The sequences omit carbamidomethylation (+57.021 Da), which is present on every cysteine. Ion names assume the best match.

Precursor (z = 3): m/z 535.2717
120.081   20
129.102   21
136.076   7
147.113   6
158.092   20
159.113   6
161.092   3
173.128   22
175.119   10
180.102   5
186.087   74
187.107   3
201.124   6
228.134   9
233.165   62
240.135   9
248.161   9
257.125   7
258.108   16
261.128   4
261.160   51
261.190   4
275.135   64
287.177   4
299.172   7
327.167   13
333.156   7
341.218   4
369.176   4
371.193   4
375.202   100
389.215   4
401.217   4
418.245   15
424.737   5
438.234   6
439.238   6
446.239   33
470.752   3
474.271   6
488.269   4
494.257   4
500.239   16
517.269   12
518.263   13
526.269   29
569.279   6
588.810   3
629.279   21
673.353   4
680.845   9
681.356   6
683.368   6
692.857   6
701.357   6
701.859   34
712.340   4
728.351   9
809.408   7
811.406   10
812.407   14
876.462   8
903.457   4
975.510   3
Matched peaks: 175.119 y1 +R, 500.239 y4 +GMH, 629.279 y5 +E, 728.351 y6 +V, 680.845 y11++, 876.462 b7, 975.510 b8 +V, 488.269 b8++, 158.092 y1-NH3, 136.076 Imm-Y
Match: DKYRELAVEGMHR
Confidence: fairly high
Modifications: none
Elemental formula: C68H110N22O21S
Calculated monoisotopic mass: 1602.7937 Da
Bond coverage: 5 of 12
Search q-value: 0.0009
Protein: Leucine--tRNA ligase, cytoplasmic (LARS1, Q9P2J5)
Position in protein: 833-845
Taxon: Homo sapiens
Precursor neutral mass: 1602.793 Da

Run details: Taxonomy: Homo sapiens. Conditions of this sample: strain: HEK293T; material: cell lysate immunoprecipitate; genotype: Flag-DCLK1 overexpression; extract: co-immunoprecipitation. The proteins were cleaved with trypsin. The mass spectrometer used was Q Exactive Plus, with HCD as the fragmentation method.